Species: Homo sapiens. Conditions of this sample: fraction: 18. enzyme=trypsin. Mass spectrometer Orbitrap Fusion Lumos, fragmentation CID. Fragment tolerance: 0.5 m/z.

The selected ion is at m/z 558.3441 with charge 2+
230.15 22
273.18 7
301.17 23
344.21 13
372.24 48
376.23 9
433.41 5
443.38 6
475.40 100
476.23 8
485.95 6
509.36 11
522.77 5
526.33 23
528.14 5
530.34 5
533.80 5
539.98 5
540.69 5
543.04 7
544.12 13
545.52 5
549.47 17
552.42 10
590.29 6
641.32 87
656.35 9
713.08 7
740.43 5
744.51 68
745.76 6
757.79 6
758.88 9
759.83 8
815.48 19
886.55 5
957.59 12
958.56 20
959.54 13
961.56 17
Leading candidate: (tmt)-AAPGDVK(tmt), 98%
Modified residues: a TMT 6/10/11-plex tag on the N-terminus and a TMT 6/10/11-plex tag on K7
Elemental formula: C44[13C]8H88N10[15N]2O14
Theoretical neutral mass: 1114.6752 Da
Precursor mass error: -1.4 ppm
Backbone bonds with an ion: 5 of 6
Protein match: Fibrosin-1-like protein (FBRSL1, Q9HCM7)
Residues: 850-856
Taxon: Homo sapiens
Observed mass: 1114.674 Da
Residues the ladder does not order: P3-G4
Peaks accounted for:
  475.40 y2
  641.32 b5
  744.51 y5
  372.24 b2
  526.33 b4
  301.17 b1
  815.48 y6
  549.47 precursor-H2O²⁺
  344.21 a2
  376.23 y1
  476.23 y2 iso1
  273.18 a1
  590.29 y3
  740.43 b6